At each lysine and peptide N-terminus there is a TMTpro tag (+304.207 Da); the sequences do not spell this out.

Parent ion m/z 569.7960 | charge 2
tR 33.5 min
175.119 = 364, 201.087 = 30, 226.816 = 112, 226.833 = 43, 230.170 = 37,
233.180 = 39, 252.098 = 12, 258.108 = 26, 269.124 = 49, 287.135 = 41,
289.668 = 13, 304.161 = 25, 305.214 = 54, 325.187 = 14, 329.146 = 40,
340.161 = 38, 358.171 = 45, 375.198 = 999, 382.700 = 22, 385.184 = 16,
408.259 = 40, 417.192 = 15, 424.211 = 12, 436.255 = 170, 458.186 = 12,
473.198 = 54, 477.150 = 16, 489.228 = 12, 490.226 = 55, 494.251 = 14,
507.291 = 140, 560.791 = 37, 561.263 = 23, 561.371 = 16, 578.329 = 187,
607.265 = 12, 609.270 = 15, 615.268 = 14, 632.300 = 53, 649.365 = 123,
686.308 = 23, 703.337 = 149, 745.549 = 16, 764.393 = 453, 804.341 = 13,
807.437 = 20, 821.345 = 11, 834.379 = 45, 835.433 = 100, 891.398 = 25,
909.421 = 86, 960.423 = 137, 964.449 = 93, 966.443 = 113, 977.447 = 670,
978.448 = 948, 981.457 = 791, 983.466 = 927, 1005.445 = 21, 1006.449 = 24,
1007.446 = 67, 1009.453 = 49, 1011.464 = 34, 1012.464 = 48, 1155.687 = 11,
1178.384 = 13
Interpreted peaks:
175.119 y1
304.161 y2
375.198 y3
490.226 y4
561.263 y5
632.300 y6
703.337 y7
436.255 b1
507.291 b2
578.329 b3
649.365 b4
764.393 b5
835.433 b6
287.135 y2-NH3
358.171 y3-NH3
473.198 y4-NH3
615.268 y6-NH3
686.308 y7-NH3
408.259 a1
807.437 a6
560.791 prec-H2O++
258.108 internal AAD
329.146 internal AAAD
305.214 tag ion
Leading candidate: MAAADAER 0.99
Modifications: only the fixed ones; Formula: C40[13C]7H80N12[15N]2O16S; Theoretical neutral mass: 1137.5773 Da; Precursor mass error: +0.1 ppm; Intensity explained: 41%; Backbone bonds with an ion: 7 of 7; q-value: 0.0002; Protein match: Protein containing CheY-like receiver (Bd2469, Q6MKD1); Protein's organism: Bdellovibrio bacteriovorus

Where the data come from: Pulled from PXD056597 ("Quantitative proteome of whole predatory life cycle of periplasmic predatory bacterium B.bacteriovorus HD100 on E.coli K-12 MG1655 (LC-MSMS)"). The sample was obtained from Bdellovibrio bacteriovorus HD100. The sample: strain: HD100 and K-12 MG1655; material: cell pellet; genotype: wild type; medium: Ca/HEPES buffer. Enzyme used for proteolysis: trypsin. Recorded on Orbitrap Fusion Lumos.